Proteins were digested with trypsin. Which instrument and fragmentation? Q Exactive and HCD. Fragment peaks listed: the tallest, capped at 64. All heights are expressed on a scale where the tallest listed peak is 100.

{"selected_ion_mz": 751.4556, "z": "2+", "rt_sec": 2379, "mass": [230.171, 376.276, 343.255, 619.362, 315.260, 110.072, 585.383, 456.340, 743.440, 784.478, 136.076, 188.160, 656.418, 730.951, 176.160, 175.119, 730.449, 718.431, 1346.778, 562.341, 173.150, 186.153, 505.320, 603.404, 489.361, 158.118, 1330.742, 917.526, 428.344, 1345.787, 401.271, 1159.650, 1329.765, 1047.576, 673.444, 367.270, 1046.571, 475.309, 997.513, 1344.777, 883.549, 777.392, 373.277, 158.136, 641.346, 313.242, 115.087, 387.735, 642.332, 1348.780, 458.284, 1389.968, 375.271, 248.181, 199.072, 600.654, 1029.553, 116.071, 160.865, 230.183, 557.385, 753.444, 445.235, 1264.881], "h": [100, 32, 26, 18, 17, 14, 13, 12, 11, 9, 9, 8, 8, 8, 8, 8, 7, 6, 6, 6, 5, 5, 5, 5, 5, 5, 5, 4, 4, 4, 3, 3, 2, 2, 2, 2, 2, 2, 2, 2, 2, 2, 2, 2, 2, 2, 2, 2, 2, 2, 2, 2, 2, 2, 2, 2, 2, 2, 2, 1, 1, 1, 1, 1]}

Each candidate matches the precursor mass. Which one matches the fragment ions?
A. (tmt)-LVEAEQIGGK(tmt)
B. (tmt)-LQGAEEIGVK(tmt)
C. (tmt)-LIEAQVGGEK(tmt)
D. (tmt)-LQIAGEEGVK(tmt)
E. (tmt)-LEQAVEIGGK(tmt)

C - (tmt)-LIEAQVGGEK(tmt).

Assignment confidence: secure, 99%
What each peak is: 230.171: cleaved tag; 315.260: a1; 343.255: b1; 376.276: y1; 428.344: a2; 456.340: b2; 505.320: y2; 557.385: a3; 562.341: y3; 585.383: b3; 619.362: y4; 656.418: b4; 718.431: y5; 784.478: b5; 883.549: b6; 917.526: y7; 1029.553: y8-NH3; 1046.571: y8; 1047.576: y8 M+1; 1159.650: y9